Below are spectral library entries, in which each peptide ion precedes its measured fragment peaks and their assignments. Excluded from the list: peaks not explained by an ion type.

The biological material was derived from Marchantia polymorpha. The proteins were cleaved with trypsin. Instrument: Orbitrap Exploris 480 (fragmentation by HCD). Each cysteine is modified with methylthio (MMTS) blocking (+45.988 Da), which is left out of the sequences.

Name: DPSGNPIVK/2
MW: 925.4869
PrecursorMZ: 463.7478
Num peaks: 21
129.102 31 y1-18
130.086 30 y1-17
147.112 40 y1
183.149 18 int. PI-28
185.092 87 a2
195.076 12 b2-18
211.144 9 int. PI
213.087 31 b2
246.181 37 y2
259.103 9 int. SGN
300.119 14 b3
310.212 7 int. PIV
356.156 11 int. PSGN
406.238 24 y8^2+
456.317 55 y4
471.182 11 b5
568.231 5 b6
570.357 8 y5
627.382 42 y6
696.402 10 y7-18
714.413 100 y7
How sure: 99%

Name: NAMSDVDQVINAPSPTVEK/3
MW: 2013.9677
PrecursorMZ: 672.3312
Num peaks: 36
129.102 6 y1-18
147.113 14 y1
157.097 6 int. PS-28
158.092 57 a2
185.091 11 int. PS
186.087 42 b2
199.107 9 int. PT
201.123 6 int. TV
228.134 20 int. QV
244.093 19 int. DQ
276.156 6 y2
298.176 7 int. PTV
302.133 7 int. SDV
317.126 25 b3
343.161 15 int. VDQ
379.208 13 y7^2+
383.192 10 int. PSPT
417.162 6 int. SDVD
427.219 13 int. PTVE
519.188 6 b5
555.317 6 y5-18
573.322 50 y5
600.244 6 b6-18
611.303 9 int. PSPTVE
618.255 21 b6
660.357 19 y6
733.280 15 b7
739.391 7 y7-18
757.407 100 y7
828.442 30 y8
843.333 7 b8-18
861.338 27 b8
925.458 7 y9-17
942.487 55 y9
960.407 13 b9
1055.570 25 y10
How sure: 99%

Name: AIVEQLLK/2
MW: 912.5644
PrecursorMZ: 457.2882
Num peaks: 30
129.102 11 y1-18
130.086 5 y1-17
147.113 12 y1
157.133 100 a2
185.128 25 b2
185.164 16 int. IV-28
199.180 7 int. LL-28
201.123 8 int. VE-28
213.160 5 int. IV
227.175 3 int. LL
229.118 8 int. VE
240.098 3 int. EQ-18
242.150 5 int. QL
242.186 2 y2-18
258.107 7 int. EQ
260.196 14 y2
284.196 2 b3
353.181 5 int. EQL-18
355.235 2 int. QLL
357.176 28 int. VEQ
371.193 6 int. EQL
373.280 11 y3
470.260 14 int. IVEQ
483.328 2 y4-18
484.315 4 y4-17
501.338 11 y4
612.372 3 y5-18
630.381 22 y5
712.422 2 y6-17
729.449 57 y6
How sure: 99%

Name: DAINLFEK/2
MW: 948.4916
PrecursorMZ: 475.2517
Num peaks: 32
120.081 22 immonium F
129.102 16 y1-18
130.086 13 y1-17
147.113 25 y1
157.133 11 int. AI-28
159.076 100 a2
169.060 3 b2-18
185.128 3 int. AI
187.071 34 b2
200.139 19 int. IN-28
228.134 42 int. IN
233.165 4 int. LF-28
249.123 3 int. FE-28
258.144 23 y2-18
261.159 6 int. LF
272.159 2 a3
276.155 23 y2
277.118 9 int. FE
299.172 2 int. AIN
300.155 5 b3
341.218 14 int. INL
375.202 16 int. NLF
390.201 3 int. LFE
414.197 3 b4
423.223 41 y3
488.287 3 int. INLF
504.244 5 int. NLFE
536.307 23 y4
632.343 2 y5-18
633.323 16 y5-17
650.350 63 y5
763.434 33 y6
How sure: 99%